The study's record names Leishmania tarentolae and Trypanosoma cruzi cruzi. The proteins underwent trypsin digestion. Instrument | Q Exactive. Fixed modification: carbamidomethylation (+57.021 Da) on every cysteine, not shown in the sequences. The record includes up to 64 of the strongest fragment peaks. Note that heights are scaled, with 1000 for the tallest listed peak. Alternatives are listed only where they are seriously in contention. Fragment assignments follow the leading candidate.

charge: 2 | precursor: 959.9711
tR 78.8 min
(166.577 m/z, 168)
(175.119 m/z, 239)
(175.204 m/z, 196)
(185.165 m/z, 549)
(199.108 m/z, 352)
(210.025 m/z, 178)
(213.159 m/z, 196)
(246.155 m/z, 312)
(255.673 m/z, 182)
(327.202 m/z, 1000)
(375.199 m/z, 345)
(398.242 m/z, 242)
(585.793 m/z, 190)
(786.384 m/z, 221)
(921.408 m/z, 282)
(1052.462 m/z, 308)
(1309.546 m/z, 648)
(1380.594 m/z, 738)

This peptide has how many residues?
17 residues in total.

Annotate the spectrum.
m/z 175.119: y1
m/z 246.155: y2
m/z 375.199: y3
m/z 921.408: y8
m/z 1052.462: y9
m/z 1309.546: y11
m/z 1380.594: y12
m/z 213.159: b2
m/z 185.165: a2
m/z 199.108: int. PT
m/z 327.202: int. PTK
m/z 398.242: int. PTKA

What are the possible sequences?
VLPTKAQEMGCTLDEAR - 99%